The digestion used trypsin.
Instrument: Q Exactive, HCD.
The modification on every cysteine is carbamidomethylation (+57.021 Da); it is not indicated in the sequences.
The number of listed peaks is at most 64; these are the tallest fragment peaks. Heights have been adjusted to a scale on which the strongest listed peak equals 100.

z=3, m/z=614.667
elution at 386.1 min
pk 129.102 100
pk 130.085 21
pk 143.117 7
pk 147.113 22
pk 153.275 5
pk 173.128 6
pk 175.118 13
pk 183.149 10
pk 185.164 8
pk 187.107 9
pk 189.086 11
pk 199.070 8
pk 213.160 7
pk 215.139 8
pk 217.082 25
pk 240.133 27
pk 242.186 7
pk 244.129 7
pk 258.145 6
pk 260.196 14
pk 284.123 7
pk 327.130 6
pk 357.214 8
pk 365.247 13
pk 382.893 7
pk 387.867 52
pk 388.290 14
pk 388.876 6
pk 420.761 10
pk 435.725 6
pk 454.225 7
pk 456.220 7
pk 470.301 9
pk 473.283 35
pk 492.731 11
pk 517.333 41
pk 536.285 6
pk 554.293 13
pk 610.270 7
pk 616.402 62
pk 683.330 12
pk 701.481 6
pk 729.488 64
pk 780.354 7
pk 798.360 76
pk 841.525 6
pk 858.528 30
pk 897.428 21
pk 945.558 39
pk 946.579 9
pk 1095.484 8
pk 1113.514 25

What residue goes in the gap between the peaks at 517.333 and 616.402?
The gap is 99.069, which matches valine (V), residue mass 99.068.

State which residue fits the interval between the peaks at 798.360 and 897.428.
The separation is 99.068, consistent with valine (V) at residue mass 99.068.

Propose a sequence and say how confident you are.
(pyro)-QAGSKVEDVSELVEKLK
Conf.: secure, 99%

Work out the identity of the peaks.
[(129.102, "y1-H2O"), (130.085, "y1-NH3"), (147.113, "y1"), (185.164, "int LV-CO"), (187.107, "int VS"), (189.086, "int SE-CO"), (199.070, "int SE-H2O"), (213.160, "int LV"), (217.082, "int SE"), (240.133, "int EK-H2O"), (242.186, "y2-H2O"), (258.145, "int EK"), (260.196, "y2"), (327.130, "b4"), (357.214, "int KVE"), (365.247, "y6++"), (388.290, "y3"), (420.761, "y7-H2O++"), (473.283, "y8++"), (492.731, "b10++"), (517.333, "y4"), (536.285, "b6-H2O"), (554.293, "b6"), (616.402, "y5"), (683.330, "b7"), (729.488, "y6"), (780.354, "b8-H2O"), (798.360, "b8"), (858.528, "y7"), (897.428, "b9"), (945.558, "y8"), (1095.484, "b11-H2O"), (1113.514, "b11")]

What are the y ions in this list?
y1, y2, y3, y4, y5, y6, y7 and y8.

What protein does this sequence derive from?
Electron transfer flavoprotein subunit beta (TRIADDRAFT_37485, B3RU85, Trichoplax adhaerens), residues 233 to 249.

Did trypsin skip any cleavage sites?
Missed cleavages: 2; C-terminal to K5 and K15.